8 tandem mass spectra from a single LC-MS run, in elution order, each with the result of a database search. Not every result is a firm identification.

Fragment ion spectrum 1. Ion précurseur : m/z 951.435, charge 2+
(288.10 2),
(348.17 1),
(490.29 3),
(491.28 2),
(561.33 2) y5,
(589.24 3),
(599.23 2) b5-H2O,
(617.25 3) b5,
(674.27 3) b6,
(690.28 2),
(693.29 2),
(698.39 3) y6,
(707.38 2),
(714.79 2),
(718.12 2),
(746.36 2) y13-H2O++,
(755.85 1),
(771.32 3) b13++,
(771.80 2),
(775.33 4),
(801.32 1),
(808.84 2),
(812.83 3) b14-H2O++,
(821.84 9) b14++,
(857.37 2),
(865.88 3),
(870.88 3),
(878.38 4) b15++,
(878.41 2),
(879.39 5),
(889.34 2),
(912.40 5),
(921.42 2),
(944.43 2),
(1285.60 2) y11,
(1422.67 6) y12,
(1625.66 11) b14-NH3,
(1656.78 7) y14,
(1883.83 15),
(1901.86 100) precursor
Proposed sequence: MNFSHGSHE[Methyl]YHGE[Methyl]TIK
Assignment confidence: leaning, 75%
Other possibilities: other [doubtful, 25%]

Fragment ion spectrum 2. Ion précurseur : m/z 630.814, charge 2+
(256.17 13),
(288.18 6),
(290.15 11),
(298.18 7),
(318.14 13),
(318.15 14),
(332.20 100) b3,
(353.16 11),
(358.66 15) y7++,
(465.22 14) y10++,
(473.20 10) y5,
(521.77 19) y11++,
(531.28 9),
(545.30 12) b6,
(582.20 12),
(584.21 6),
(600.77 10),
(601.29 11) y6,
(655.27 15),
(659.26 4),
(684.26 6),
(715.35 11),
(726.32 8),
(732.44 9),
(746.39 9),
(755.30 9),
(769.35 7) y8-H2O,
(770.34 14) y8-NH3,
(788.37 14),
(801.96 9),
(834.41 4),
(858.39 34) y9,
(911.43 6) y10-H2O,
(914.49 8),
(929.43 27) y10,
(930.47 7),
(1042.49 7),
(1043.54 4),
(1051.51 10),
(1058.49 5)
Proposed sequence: AFLAAADKDGD[Dehydrated]GK
Assignment confidence: tentative, 40%
Other possibilities: AFLAAADKD[Dehydrated]GDGK [tentative, 40%]; other [doubtful, 20%]
The fragments leave the site open.

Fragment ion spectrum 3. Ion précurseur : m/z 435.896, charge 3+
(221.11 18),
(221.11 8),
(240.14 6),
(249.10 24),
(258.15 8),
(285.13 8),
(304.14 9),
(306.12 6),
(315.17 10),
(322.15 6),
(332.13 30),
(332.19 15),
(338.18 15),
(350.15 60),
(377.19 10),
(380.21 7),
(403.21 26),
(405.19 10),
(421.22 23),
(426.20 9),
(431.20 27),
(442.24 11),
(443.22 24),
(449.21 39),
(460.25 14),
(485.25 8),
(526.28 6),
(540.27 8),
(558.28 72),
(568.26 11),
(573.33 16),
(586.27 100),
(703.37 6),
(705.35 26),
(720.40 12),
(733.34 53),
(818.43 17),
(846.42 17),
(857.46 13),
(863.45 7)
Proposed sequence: not identified

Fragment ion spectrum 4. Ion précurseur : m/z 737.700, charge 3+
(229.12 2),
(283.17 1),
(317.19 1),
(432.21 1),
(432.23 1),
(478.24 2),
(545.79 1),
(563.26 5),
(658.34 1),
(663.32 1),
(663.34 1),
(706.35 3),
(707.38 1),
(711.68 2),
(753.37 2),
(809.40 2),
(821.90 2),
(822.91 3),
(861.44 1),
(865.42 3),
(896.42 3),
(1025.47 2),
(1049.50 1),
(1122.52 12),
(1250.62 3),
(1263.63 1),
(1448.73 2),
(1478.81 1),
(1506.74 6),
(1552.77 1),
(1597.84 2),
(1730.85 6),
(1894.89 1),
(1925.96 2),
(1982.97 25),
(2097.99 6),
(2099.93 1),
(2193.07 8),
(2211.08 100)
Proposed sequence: no peptide assigned

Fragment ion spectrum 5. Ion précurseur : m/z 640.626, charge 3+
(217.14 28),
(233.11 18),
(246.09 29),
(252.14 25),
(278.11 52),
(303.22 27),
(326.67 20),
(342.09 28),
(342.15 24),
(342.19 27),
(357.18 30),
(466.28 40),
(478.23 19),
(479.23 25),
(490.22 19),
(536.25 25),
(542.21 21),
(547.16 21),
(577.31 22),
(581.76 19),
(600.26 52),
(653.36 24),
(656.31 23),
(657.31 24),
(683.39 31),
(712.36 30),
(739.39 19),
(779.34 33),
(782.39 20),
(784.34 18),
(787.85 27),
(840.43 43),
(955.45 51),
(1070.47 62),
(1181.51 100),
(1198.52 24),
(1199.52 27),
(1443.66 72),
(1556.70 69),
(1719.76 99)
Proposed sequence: no peptide assigned

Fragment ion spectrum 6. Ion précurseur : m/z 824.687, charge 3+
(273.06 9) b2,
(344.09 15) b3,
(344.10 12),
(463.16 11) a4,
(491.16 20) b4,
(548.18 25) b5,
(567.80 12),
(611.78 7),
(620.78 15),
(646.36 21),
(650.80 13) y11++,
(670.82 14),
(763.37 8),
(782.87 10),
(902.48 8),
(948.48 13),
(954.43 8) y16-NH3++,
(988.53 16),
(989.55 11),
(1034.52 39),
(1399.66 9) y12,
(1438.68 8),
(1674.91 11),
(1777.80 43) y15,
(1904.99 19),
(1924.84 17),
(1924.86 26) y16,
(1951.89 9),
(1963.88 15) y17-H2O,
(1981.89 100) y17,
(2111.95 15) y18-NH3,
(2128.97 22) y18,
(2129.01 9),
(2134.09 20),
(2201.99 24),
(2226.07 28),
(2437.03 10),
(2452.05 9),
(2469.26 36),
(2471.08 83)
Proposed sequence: C[Pyro-carbamidomethyl]EAFGFNTYVVDGHDVEELC[Carbamidomethyl]K
Assignment confidence: tentative, 40%
Other possibilities: other [tentative, 60%]

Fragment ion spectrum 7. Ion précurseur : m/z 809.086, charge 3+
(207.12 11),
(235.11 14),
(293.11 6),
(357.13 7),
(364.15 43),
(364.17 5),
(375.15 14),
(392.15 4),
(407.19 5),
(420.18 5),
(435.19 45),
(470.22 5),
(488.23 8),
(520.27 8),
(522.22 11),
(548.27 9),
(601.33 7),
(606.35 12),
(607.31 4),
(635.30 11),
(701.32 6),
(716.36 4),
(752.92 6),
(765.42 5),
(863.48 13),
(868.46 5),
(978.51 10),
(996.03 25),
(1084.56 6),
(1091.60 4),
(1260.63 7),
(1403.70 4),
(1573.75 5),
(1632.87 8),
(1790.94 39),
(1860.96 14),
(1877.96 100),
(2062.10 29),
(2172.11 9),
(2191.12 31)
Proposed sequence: none found

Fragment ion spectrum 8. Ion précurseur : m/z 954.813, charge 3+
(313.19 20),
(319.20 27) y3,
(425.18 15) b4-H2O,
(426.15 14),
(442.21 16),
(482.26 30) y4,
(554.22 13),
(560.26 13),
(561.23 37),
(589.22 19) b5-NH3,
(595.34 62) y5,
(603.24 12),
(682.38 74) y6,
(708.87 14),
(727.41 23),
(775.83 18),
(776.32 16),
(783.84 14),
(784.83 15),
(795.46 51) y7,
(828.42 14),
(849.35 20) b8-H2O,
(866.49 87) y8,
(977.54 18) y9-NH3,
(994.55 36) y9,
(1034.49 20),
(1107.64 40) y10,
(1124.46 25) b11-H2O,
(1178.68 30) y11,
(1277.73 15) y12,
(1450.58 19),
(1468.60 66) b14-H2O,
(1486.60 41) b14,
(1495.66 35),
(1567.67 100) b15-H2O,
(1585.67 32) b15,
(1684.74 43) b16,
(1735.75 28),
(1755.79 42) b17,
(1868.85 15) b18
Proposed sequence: QQN[Deamidated]AYGGFSSTQDTVVALQALSLYATK
Assignment confidence: tentative, 45%
Other possibilities: QQ[Deamidated]NAYGGFSSTQDTVVALQALSLYATK [doubtful, 25%]; Q[Deamidated]QNAYGGFSSTQDTVVALQALSLYATK [doubtful, 10%]; other [doubtful, 20%]
The fragments leave the site open.

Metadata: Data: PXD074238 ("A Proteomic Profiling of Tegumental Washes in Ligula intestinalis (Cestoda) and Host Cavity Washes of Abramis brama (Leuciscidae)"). Recorded for this sample: extract: PBS wash with protease inhibitors. Digested with trypsin. Mass spectrometer used: timsTOF Pro.